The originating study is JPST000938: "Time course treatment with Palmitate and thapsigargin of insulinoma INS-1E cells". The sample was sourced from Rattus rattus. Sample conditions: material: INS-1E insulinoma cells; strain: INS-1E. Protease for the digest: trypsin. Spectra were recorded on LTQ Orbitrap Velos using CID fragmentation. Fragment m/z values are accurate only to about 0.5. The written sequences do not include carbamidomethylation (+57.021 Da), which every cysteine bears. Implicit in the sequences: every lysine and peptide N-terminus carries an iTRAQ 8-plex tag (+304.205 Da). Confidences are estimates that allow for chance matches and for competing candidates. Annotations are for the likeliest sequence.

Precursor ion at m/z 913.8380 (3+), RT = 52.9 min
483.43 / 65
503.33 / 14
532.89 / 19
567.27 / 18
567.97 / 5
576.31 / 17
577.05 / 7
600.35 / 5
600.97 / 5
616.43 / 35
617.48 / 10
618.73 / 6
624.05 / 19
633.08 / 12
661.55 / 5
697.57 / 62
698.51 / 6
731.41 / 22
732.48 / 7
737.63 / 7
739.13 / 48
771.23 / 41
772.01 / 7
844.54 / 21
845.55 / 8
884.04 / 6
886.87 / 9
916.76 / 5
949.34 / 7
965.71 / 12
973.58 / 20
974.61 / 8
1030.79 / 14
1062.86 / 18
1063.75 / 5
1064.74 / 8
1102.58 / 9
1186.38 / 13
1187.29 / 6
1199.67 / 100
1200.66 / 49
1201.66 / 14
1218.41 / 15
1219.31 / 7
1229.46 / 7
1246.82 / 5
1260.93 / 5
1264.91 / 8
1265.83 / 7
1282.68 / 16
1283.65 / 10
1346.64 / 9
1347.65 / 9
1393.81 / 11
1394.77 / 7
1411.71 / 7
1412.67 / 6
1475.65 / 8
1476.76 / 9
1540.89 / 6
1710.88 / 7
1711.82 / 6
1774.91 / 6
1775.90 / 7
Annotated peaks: y4 at 503.33 | y5 +I at 616.43 | y6 +D at 731.41 | y7 +L at 844.54 | y8 +E at 973.58 | y9 +E at 1102.58 | y10 +P at 1199.67 | y10^2+ at 600.35 | y11 +M[Oxidation] at 1346.64 | y12 +E at 1475.65 | y15 +VSI at 1774.91 | b1 +K at 737.63 | b3 +LD at 965.71 | b3^2+ at 483.43 | b4 +V at 1064.74 | b4^2+ at 532.89 | b5^2+ +S at 576.31 | b6 +I at 1264.91 | b6^2+ at 633.08 | b7 +E at 1393.81 | b7^2+ at 697.57 | b8 +M[Oxidation] at 1540.89 | b8^2+ at 771.23 | b10^2+ +PE at 884.04 | b13^2+ +ELD at 1062.86 | b6-H2O at 1246.82 | y5 isotope at 617.48 | y6 isotope at 732.48 | y7 isotope at 845.55 | y8 isotope at 974.61 | y10 isotope at 1200.66 | b6 isotope at 1265.83 | y11 isotope at 1347.65 | b7 isotope at 1394.77 | y12 isotope at 1476.76 | y15 isotope at 1775.90
Proposed peptide: KLDVSIEM[Oxidation]PEELDISQLR (confidence 99%)
PTMs: oxidation on M8
Formula: C105[13C]14H203N29[15N]2O39S
Theoretical neutral mass: 2738.4986 Da
Explained intensity: 70%
Bond coverage: 13 of 17
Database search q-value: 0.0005
Observed mass: 2738.492 Da